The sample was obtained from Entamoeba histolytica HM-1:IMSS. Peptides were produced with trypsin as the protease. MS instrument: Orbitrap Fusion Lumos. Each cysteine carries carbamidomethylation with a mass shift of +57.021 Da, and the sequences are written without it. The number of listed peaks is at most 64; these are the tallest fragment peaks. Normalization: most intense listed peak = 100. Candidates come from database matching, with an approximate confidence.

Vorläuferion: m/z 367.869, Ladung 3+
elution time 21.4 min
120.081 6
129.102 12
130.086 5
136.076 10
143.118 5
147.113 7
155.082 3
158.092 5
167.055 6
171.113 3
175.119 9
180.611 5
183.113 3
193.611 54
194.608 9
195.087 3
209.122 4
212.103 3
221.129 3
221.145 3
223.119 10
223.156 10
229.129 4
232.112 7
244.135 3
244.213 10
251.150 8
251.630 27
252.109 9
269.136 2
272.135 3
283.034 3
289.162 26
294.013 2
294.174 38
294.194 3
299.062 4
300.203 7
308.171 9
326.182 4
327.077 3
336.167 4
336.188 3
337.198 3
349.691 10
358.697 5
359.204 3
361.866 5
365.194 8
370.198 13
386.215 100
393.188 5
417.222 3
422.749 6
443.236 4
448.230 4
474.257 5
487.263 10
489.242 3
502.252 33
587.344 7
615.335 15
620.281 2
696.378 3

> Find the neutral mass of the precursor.
Take the m/z, subtract 1.00728, multiply what remains by 3, and you get 1100.585 Da.

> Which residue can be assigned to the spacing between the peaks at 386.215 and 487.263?
The two peaks differ by 101.048; this matches threonine (T), residue mass 101.048.

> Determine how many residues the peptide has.
Peptide length = 11 residues.

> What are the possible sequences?
HIHGGLTPGGR
Estimated confidence: 99%

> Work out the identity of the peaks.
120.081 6 ?
129.102 12 ?
130.086 5 ?
136.076 10 ?
143.118 5 internal GL-CO
147.113 7 ?
155.082 3 internal PG
158.092 5 y1-NH3
167.055 6 ?
171.113 3 internal GL
175.119 9 y1
180.611 5 ?
183.113 3 ?
193.611 54 y4 2+
194.608 9 b3 2+
195.087 3 internal HG
209.122 4 ?
212.103 3 internal PGG
221.129 3 ?
221.145 3 ?
223.119 10 b4 2+
223.156 10 a2
229.129 4 ?
232.112 7 ?
244.135 3 y5 2+
244.213 10 ?
251.150 8 b2
251.630 27 b5 2+
252.109 9 internal HGG
269.136 2 ?
272.135 3 y3-NH3
283.034 3 ?
289.162 26 y3
294.013 2 ?
294.174 38 ?
294.194 3 ?
299.062 4 ?
300.203 7 ?
308.171 9 b6 2+
326.182 4 ?
327.077 3 ?
336.167 4 ?
336.188 3 ?
337.198 3 ?
349.691 10 b7-H2O 2+
358.697 5 b7 2+
359.204 3 ?
361.866 5 prec-H2O 3+
365.194 8 internal IHGG
370.198 13 b3-H2O
386.215 100 y4
393.188 5 ?
417.222 3 y9-H2O 2+
422.749 6 ?
443.236 4 ?
448.230 4 ?
474.257 5 y10-NH3 2+
487.263 10 y5
489.242 3 ?
502.252 33 b5
587.344 7 a6
615.335 15 b6
620.281 2 ?
696.378 3 y8-H2O

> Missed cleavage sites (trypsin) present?
No site was missed.

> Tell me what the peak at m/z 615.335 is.
mz=615.335; ion=b6; description=the first 6 residues (HIHGGL), charge 1+

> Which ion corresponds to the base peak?
The ion y4 accounts for m/z 386.215: the last 4 residues (PGGR), charge 1+.

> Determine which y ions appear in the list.
y1, y3, y4 and y5.